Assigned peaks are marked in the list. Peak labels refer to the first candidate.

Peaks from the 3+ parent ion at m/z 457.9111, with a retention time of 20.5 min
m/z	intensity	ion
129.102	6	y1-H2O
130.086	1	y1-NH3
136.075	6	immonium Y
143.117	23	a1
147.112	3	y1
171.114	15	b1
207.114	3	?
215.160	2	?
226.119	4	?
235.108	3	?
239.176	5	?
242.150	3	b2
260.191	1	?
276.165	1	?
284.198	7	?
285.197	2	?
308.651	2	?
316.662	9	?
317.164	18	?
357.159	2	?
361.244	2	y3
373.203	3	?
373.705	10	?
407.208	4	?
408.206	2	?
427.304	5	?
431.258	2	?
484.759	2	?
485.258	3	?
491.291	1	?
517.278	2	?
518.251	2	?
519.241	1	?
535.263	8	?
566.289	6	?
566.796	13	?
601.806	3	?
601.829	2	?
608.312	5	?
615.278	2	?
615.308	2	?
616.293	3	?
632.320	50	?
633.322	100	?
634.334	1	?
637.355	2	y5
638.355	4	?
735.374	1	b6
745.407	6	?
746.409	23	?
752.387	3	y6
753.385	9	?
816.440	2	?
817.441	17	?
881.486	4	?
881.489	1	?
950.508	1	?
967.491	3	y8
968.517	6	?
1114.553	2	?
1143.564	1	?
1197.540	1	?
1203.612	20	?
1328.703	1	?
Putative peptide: [Carbamidomethyl]-IAYSKDFETLK
How sure: 40%
Observed mass: 1370.711 Da

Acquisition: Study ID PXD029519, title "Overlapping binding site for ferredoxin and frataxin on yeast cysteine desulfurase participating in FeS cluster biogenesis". The study's record names Escherichia coli and Saccharomyces cerevisiae. Sample details: extract: in-gel trypsin digest. Proteins were digested with trypsin. Acquisition instrument: TripleTOF 5600.